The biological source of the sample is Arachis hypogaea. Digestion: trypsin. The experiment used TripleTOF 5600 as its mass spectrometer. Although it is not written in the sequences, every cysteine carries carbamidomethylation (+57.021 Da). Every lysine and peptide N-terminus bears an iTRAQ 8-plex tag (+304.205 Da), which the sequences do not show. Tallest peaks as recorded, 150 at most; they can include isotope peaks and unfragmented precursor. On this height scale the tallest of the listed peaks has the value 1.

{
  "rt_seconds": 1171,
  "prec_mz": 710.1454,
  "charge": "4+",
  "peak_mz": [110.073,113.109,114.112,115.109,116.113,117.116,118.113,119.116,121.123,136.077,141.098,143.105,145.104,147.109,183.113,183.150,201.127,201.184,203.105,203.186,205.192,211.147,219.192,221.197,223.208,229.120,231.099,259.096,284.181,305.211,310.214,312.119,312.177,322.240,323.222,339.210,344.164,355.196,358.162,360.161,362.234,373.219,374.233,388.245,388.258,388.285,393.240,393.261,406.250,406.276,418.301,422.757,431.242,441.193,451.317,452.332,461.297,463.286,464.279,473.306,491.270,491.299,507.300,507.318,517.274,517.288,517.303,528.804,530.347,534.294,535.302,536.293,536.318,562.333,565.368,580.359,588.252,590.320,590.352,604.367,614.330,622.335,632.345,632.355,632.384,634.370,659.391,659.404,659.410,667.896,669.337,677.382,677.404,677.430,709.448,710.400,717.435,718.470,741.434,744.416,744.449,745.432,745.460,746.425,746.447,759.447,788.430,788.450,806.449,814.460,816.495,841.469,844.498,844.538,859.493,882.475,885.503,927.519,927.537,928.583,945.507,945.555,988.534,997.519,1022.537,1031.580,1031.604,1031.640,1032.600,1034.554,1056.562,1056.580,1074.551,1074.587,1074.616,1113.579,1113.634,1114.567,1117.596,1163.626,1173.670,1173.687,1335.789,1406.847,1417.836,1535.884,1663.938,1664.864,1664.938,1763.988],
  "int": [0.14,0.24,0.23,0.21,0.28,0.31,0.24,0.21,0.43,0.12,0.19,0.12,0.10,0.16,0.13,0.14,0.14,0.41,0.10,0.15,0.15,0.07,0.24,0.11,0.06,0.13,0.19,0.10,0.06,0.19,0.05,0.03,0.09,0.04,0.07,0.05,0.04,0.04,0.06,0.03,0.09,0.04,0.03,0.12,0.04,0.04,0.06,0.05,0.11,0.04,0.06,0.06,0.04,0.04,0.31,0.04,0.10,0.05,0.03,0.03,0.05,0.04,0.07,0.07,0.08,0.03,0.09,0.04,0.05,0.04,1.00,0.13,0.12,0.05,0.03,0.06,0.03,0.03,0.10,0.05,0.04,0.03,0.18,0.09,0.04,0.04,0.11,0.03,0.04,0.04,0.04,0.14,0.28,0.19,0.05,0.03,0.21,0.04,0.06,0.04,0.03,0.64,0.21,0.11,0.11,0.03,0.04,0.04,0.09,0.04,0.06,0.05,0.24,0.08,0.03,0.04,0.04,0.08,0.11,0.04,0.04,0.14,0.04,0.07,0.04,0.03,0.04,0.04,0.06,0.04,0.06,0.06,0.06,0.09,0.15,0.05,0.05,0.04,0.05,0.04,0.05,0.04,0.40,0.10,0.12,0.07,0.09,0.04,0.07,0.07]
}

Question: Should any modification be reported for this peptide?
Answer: No, nothing to report.

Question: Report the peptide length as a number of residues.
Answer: Residues: 17.

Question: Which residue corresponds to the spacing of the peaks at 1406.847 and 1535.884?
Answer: For a gap of 129.037, the match is glutamate (E), with residue mass 129.043.

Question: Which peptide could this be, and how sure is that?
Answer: TEPLVTEVEEAPKEPEK (confidence 99%)

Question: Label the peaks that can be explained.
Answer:
mz,ion
451.32,y_1 +K
580.36,y_2 +E
677.40,y_3 +P
339.21,y_3²⁺
806.45,y_4 +E
1335.79,y_6 +PK
1406.85,y_7 +A
1535.88,y_8 +E
1763.99,y_10 +VE
535.30,b_2 +TE
632.36,b_3 +P
745.43,b_4 +L
844.50,b_5 +V
945.56,b_6 +T
1074.59,b_7 +E
1173.67,b_8 +V
659.39,y_3-H2O
788.45,y_4-H2O
759.45,y_8-H2O²⁺
988.53,y_12-H2O²⁺
517.29,b_2-H2O
927.54,b_6-H2O
1056.58,b_7-H2O
507.30,a_2
604.37,a_3
310.21,int PLV
358.16,int EVE
659.40,int PKE
305.21,tag ion
113.11,tag reporter
114.11,tag reporter
115.11,tag reporter
116.11,tag reporter
117.12,tag reporter
118.11,tag reporter
119.12,tag reporter

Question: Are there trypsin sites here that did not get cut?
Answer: Missed after K13; count 1.

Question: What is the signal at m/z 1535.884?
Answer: Identity of m/z 1535.884: y_8 - the last 8 residues (EAPKEPEK), charge 1+.